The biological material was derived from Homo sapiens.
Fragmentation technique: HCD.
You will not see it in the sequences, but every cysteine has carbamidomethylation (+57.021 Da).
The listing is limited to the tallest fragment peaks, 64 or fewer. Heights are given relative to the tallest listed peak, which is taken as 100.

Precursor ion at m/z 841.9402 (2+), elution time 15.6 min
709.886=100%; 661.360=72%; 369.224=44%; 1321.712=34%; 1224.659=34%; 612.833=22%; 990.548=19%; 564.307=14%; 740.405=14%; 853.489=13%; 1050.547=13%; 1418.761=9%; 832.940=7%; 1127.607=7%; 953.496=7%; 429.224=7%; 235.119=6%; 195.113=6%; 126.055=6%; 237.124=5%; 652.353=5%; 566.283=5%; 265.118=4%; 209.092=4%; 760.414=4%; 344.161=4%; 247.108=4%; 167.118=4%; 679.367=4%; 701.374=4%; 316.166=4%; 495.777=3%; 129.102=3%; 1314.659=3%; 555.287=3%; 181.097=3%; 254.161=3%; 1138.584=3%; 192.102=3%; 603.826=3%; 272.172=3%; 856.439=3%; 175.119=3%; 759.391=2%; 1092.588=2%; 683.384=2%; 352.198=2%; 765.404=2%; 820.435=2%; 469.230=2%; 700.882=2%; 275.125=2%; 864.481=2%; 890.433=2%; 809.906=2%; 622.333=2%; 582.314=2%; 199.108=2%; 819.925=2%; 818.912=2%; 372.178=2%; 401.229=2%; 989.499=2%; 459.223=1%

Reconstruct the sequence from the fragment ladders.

The precursor at m/z 841.9402, charge 2+, has a neutral mass of 1681.866 Da.

The y ladder begins at 19.018 (water plus a proton) and is read from the C-terminus:
y2 272.172: +253.154 = possibly P + R
y3 369.224: +97.052 = P
y ion 555.287: +186.063 = possibly W, or A + D, or E + G
y ion 683.384: +128.097 = K
y ion 740.405: +57.021 = G
y ion 853.489: +113.084 = L/I
y ion 990.548: +137.059 = H
y ion 1127.607: +137.059 = H
y ion 1224.659: +97.052 = P
y ion 1321.712: +97.053 = P
y ion 1418.761: +97.049 = P
From the last y ion up to MH+: 264.11 = possibly T + Y

b fragments, read from the N-terminus, starting with one proton (1.007):
b2 265.118: +264.111 = possibly T + Y
b4 459.223: +194.105 = a mass that would fit P + P
b ion 1314.659: +855.436 = an open gap
From: last b ion; to: whole peptide (MH+ - H2O); difference: 350.20 = an open gap

Reading, N- to C-terminus: (264.111 Da)PPPHHLGK(186.063 Da)P(253.154 Da) (unresolved stretches are given as masses). L stands for leucine or isoleucine, which have the same mass.

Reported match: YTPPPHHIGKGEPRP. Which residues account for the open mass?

YT weighs 264.111, for the gap of 264.111.
GE weighs 186.064, for the gap of 186.063.
RP weighs 253.154, for the gap of 253.154.
Calculated mass 1681.869 Da; observed 1681.866 Da.

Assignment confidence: 99%
Annotation:
167.12 int PP-CO
181.10 int TP-H2O
195.11 int PP
199.11 int TP
235.12 int PH
237.12 a2+
247.11 b2-H2O+
254.16 y2-H2O+
265.12 b2+
272.17 y2+
275.13 int HH
344.16 b3-H2O+
352.20 y3-NH3+
369.22 y3+
372.18 int PHH
429.22 int PPPH
459.22 b4+
469.23 int PPHH
495.78 y9++
555.29 y5+
564.31 y10++
566.28 int PPPHH
582.31 int PPHHI
603.83 y11-H2O++
612.83 y11++
652.35 y12-H2O++
661.36 y12++
679.37 int PPPHHI
683.38 y6+
700.88 y13-H2O++
701.37 y13-NH3++
709.89 y13++
740.41 y7+
760.41 y14++
832.94 p-H2O++
853.49 y8+
990.55 y9+
1127.61 y10+
1224.66 y11+
1314.66 b12+
1321.71 y12+
1418.76 y13+